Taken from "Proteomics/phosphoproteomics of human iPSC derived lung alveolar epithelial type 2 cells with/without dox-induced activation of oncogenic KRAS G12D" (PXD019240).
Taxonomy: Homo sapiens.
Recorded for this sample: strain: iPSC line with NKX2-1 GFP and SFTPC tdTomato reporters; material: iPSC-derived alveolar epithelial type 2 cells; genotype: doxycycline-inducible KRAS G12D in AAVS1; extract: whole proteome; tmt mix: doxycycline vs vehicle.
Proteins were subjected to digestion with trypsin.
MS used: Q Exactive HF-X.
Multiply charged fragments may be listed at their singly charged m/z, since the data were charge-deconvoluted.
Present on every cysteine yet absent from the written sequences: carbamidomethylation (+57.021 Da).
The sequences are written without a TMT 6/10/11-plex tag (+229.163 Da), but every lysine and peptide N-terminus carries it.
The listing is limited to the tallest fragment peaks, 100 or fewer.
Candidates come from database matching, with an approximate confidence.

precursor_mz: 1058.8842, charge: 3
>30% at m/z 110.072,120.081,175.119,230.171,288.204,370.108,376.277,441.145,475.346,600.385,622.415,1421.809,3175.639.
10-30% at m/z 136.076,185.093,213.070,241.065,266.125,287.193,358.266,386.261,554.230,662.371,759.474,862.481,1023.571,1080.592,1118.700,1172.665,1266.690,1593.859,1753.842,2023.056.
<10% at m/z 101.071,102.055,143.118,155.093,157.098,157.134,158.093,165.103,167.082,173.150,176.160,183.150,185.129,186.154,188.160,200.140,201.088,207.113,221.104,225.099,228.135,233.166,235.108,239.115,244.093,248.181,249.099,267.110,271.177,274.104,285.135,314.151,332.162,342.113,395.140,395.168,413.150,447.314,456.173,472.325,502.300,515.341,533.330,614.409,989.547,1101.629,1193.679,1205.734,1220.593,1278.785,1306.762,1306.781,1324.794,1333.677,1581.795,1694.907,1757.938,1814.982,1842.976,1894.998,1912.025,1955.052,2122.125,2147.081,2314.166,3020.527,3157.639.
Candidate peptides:
- GVFEVKSTN[Deamidated]GDTFLGGEDFDQALLR | 99%
Formula: C136[13C]8H222N32[15N]2O46; Theoretical neutral mass: 3173.6287 Da; Precursor error: +0.7 ppm; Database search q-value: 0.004; Protein match: Stress-70 protein, mitochondrial (HSPA9, P38646); Position in protein: 260-284; Species: Homo sapiens; Measured neutral mass: 3173.631 Da; Order not fixed by the main ion series: V5-K6, G10-D11, G15-D18, F19-D20, A22-L23
Ion assignments:
cleaved tag 230.171
y2 288.204
b9 1421.809
imm(F) 120.081
y1 175.119
y5 600.385
b11 1593.859
b2 386.261
y16 1753.842
y7 862.481
b4 662.371
a2 358.266
b1 287.193
b6 1118.700
y11 1220.593
imm(E) 102.055
y14 1581.795
y2-NH3 271.177
b8 1306.781
b3 533.330
internal TN[Deamidated]G 274.104
b12 1694.907
b14 1955.052
internal LGG 228.135
imm(Q) 101.071
y1-NH3 158.093
y12 1333.677
b7 1205.734
a8 1278.785
y4 472.325
internal GGE 244.093